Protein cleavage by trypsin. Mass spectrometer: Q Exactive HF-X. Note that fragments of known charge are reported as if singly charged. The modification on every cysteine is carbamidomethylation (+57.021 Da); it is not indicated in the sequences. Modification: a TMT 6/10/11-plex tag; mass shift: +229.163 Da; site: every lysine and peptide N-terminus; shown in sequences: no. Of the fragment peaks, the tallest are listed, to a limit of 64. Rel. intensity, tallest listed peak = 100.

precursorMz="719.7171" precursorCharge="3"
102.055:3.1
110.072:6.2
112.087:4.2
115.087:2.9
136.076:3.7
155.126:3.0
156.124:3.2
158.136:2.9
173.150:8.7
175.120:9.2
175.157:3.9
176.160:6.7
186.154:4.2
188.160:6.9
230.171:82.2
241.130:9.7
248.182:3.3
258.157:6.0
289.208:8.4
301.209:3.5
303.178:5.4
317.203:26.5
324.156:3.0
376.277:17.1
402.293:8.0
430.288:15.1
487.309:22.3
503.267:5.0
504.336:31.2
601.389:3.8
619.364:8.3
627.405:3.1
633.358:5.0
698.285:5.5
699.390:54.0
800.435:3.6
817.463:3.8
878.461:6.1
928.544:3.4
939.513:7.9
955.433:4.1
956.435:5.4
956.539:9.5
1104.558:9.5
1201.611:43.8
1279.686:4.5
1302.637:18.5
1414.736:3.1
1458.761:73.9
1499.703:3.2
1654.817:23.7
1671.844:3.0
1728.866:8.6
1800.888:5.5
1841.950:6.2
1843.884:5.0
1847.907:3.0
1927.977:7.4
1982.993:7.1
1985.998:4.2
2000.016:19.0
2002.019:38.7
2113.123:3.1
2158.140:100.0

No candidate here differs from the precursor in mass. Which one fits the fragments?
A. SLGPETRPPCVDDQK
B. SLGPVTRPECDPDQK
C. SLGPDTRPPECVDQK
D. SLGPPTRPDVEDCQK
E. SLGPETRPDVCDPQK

Best fit: C

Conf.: very high, 99%
Ion assignments: 230.171 -> cleaved tag | 1458.761 -> y10 | 699.390 -> b5 | 1201.611 -> y8 | 504.336 -> y2 | 317.203 -> b1 | 487.309 -> b3 | 376.277 -> y1 | 430.288 -> b2 | 956.539 -> b7 | 1104.558 -> y7 | 289.208 -> a1 | 619.364 -> y3 | 402.293 -> a2 | 939.513 -> b7-NH3 | 878.461 -> y5 | 258.157 -> int TR | 698.285 -> int PPECVD | 1279.686 -> b10 | 112.087 -> imm. R-NH3 | 800.435 -> b6 | 928.544 -> a7 | 102.055 -> imm. E | 324.156 -> int PPE